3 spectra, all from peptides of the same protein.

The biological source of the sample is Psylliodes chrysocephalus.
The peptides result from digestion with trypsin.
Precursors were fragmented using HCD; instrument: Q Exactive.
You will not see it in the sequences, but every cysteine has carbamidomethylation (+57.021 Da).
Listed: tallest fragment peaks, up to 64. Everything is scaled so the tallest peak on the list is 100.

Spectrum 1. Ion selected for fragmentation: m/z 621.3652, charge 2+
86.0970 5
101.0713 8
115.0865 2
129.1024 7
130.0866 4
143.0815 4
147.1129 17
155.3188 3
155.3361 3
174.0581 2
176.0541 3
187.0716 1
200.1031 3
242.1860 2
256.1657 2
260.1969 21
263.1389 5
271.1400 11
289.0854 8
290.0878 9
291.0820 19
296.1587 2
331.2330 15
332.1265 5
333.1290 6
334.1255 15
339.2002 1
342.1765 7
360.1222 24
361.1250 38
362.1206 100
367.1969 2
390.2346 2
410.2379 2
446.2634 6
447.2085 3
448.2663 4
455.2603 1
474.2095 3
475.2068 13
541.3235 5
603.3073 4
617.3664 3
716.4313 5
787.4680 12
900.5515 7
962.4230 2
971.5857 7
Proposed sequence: AAQALAVNITAAK - 0.99
Matched peaks: {"y(1)+": 147.1129, "y(8)+": 787.4680, "b(3)+": 271.1400, "imm Q": 101.0713, "y(9)+": 900.5515, "y(10)+": 971.5857, "y(1)-H2O+": 129.1024, "b(4)+": 342.1765, "imm L/I": 86.0970, "y(7)+": 716.4313, "y(11)-H2O++": 541.3235, "b(2)+": 143.0815, "y(1)-NH3+": 130.0866, "y(6)+": 617.3664, "a(2)+": 115.0865, "y(4)+": 390.2346, "int(ALA)": 256.1657, "b(5)+": 455.2603}

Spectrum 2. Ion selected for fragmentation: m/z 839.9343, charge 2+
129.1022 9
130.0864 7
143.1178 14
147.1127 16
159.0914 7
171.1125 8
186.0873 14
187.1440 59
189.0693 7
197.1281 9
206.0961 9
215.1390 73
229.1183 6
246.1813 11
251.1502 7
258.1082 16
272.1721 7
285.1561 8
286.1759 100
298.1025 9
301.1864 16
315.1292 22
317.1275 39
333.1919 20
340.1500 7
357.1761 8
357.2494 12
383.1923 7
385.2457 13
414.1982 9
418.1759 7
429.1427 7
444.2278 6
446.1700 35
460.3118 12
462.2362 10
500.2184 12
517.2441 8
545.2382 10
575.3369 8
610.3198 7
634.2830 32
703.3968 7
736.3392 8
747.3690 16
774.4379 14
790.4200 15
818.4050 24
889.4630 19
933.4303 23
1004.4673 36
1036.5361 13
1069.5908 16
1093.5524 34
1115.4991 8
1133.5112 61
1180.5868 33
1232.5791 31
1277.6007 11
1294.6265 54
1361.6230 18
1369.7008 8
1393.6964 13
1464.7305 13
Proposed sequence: TLAVNSGFDAQDTIVK - 0.99
Matched peaks: {"b(3)+": 286.1759, "b(2)+": 215.1390, "a(2)+": 187.1440, "y(12)+": 1294.6265, "y(10)+": 1093.5524, "y(11)+": 1180.5868, "int(DAQ)": 315.1292, "y(8)+": 889.4630, "y(1)+": 147.1127, "y(7)+": 774.4379, "int(AV-CO)": 143.1178, "y(14)+": 1464.7305, "b(4)+": 385.2457, "y(13)+": 1393.6964, "y(9)+": 1036.5361, "a(4)+": 357.2494, "y(4)+": 460.3118, "y(2)+": 246.1813, "y(12)-NH3+": 1277.6007, "b(2)-H2O+": 197.1281, "y(1)-H2O+": 129.1022, "y(5)+": 575.3369, "int(AV)": 171.1125, "int(AVN)": 285.1561, "y(6)+": 703.3968, "y(1)-NH3+": 130.0864}

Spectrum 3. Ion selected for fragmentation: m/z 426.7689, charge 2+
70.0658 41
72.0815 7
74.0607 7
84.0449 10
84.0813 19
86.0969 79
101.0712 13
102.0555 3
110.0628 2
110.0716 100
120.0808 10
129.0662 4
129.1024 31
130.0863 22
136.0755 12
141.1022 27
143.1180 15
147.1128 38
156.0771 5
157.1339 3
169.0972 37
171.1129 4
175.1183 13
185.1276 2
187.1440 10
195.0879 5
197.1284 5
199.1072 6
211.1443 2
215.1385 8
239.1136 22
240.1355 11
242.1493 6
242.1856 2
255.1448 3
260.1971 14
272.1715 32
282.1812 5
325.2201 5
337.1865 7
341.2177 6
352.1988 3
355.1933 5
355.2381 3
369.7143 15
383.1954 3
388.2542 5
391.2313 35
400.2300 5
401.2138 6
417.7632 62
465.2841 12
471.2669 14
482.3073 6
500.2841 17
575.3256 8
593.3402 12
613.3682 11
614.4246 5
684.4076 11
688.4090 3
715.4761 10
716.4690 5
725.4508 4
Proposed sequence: HTLLQIK - 0.99
Matched peaks: {"imm H": 110.0716, "imm L/I": 86.0969, "parent-H2O++": 417.7632, "y(1)+": 147.1128, "y(1)-H2O+": 129.1024, "y(1)-NH3+": 130.0863, "b(2)+": 239.1136, "imm K-NH3": 84.0813, "y(2)+": 260.1971, "imm Q": 101.0712, "b(4)+": 465.2841, "b(5)+": 593.3402, "imm Q-NH3": 84.0449, "int(TL-CO)": 187.1440, "y(6)+": 715.4761, "int(TL)": 215.1385, "b(5)-H2O+": 575.3256, "imm T": 74.0607, "int(LQ)": 242.1493, "int(TL-H2O)": 197.1284, "y(5)+": 614.4246, "y(3)+": 388.2542, "b(3)+": 352.1988, "b(6)-H2O+": 688.4090, "y(2)-H2O+": 242.1856}

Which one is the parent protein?
Chaperonin (PSYICH_LOCUS12621, A0A9P0D070).

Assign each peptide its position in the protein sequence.
AAQALAVNITAAK (15-27), HTLLQIK (381-387), TLAVNSGFDAQDTIVK (449-464).

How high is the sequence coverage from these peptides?
7% of the sequence (36 out of 530 residues).